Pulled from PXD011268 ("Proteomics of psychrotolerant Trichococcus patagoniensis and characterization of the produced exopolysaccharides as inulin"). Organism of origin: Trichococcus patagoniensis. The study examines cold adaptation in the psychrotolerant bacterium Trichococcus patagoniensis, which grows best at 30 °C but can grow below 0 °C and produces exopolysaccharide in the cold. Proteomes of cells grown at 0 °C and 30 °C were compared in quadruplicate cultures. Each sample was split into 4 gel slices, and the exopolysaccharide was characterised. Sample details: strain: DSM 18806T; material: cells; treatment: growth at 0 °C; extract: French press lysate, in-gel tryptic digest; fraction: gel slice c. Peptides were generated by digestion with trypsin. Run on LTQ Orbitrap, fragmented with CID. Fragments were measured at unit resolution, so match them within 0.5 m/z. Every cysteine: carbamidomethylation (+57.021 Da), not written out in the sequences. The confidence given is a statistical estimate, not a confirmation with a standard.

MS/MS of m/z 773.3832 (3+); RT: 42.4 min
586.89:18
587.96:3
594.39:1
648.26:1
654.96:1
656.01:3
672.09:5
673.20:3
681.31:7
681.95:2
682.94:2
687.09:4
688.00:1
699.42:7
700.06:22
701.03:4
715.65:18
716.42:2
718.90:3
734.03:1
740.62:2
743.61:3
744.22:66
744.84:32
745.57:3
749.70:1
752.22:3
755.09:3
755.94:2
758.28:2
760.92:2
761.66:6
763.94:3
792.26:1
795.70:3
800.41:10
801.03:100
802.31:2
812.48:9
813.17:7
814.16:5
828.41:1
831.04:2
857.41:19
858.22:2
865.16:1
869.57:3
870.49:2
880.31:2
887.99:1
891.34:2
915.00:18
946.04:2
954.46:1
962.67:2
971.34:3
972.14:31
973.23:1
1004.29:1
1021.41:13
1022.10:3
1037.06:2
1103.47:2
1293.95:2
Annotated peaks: {"715.65": "y12 2+", "744.22": "y13 2+ +G", "801.03": "y14 2+ +L", "857.41": "y15 2+ +I", "915.00": "y16 2+ +D", "972.14": "y17 2+ +N", "1021.41": "y18 2+ +V"}
Candidate: EFVNDILGGNDDITKFEYTK
Conf.: probable, 90%
Not ruled out: n/a
Mods: none
Chemical formula: C104H156N24O36
Calculated mass: 2317.1114 Da
Precursor mass error: +7.1 ppm
Matched intensity: 54%
Backbone bonds with an ion: 7 of 19
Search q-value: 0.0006
Precursor neutral mass: 2317.128 Da
Residues whose order the peaks leave open: E1-F2, G9-K20